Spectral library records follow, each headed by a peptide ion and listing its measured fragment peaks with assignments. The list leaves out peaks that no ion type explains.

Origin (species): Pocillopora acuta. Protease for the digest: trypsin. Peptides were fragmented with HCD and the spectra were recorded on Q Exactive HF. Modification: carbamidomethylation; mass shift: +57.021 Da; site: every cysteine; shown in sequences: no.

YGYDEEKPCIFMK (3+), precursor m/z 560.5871
120.081 (226) = imm F
129.102 (484) = y1-H2O
130.087 (102) = y1-NH3
133.043 (39) = imm C(cam)
136.076 (1000) = imm Y
147.113 (181) = y1
193.097 (119) = a2
217.081 (33) = DE-CO internal
221.092 (99) = b2
245.075 (43) = DE internal
251.103 (32) = YD-CO internal
278.153 (65) = y2
279.097 (38) = YD internal
336.119 (31) = GYD internal
371.174 (34) = PCI internal
374.117 (26) = DEE internal
425.222 (50) = y3
518.245 (32) = PCIF internal
582.287 (38) = y9-H2O^2
648.805 (64) = y10^2
730.339 (32) = y11^2
758.845 (93) = y12^2
795.390 (223) = y6
923.488 (41) = y7
1052.532 (31) = y8
Assignment confidence: high, 99%

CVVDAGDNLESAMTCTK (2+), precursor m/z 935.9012
129.102 (110) = y1-H2O
130.087 (28) = y1-NH3
133.043 (90) = a1
147.113 (57) = y1
232.111 (1000) = a2
248.161 (69) = y2
260.106 (738) = b2
331.181 (53) = a3
359.174 (177) = b3
408.191 (141) = y3
456.191 (30) = b4-H2O
474.203 (154) = b4
509.239 (256) = y4
517.245 (26) = a5
545.242 (38) = b5
640.279 (185) = y5
711.316 (149) = y6
780.337 (32) = y7-H2O
798.349 (307) = y7
909.382 (58) = y8-H2O
927.390 (281) = y8
1040.475 (116) = y9
1154.520 (161) = y10
1269.544 (96) = y11
1326.568 (393) = y12
1397.605 (218) = y13
1512.633 (334) = y14
1611.701 (253) = y15
Assignment confidence: high, 99%

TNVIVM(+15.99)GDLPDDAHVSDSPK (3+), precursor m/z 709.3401
147.113 (323) = y1
216.098 (1000) = b2
226.155 (142) = y2-H2O
244.165 (347) = y2
315.167 (653) = b3
320.091 (232) = M(+15.99)GD internal
331.198 (140) = y3
419.158 (158) = VM(+15.99)GD internal
533.255 (174) = y5
584.266 (373) = y11^2
632.325 (141) = y6
769.377 (137) = y7
800.353 (155) = y15^2
849.890 (163) = y16^2
955.440 (130) = y9
1167.528 (872) = y11
1280.602 (132) = y12
1452.653 (198) = y14
Assignment confidence: high, 99%

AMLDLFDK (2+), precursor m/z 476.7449
84.081 (127) = imm K-NH3
86.097 (1000) = imm L/I
104.053 (60) = imm M
120.081 (302) = imm F
129.102 (207) = y1-H2O
130.086 (46) = y1-NH3
147.113 (107) = y1
175.090 (347) = a2
201.124 (50) = LD-CO internal
203.085 (121) = b2
217.136 (54) = ML-CO internal
229.118 (64) = LD internal
233.165 (31) = LF-CO internal
245.129 (34) = ML internal
261.159 (26) = LF internal
262.140 (102) = y2
342.203 (49) = LDL internal
376.185 (30) = DLF internal
409.208 (87) = y3
522.293 (92) = y4
637.320 (118) = y5
750.403 (186) = y6
Assignment confidence: high, 99%